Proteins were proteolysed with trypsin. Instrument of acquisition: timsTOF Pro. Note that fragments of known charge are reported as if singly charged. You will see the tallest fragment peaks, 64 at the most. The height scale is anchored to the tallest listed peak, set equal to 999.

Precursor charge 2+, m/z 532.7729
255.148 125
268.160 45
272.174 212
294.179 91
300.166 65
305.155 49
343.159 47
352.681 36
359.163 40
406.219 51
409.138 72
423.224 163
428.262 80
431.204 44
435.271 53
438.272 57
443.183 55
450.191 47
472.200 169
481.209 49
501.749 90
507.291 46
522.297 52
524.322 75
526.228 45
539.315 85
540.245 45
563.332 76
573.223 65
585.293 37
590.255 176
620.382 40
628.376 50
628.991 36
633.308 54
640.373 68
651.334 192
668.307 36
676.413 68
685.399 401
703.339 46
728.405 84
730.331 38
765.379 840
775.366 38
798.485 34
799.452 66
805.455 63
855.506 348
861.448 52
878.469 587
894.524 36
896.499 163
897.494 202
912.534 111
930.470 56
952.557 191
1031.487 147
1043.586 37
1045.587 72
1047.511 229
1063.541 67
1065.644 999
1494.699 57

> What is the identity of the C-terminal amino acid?
K = lysine.

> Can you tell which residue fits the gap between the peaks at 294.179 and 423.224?
Here the gap is 129.045, a match for glutamate (E) with its residue mass of 129.043.

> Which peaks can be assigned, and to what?
y2 +FK (294.179), y3 +E (423.224), y4 +V (522.297), y5 +E (651.334), y6 +N (765.379), y7 +L (878.469), b2 +WL (300.166), y7-17 (861.448), b4-17 (526.228), a2 (272.174), int(NEV) (343.159)

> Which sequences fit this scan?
{"WLNEVEFK": "very high, 99%"}

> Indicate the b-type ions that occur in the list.
b2.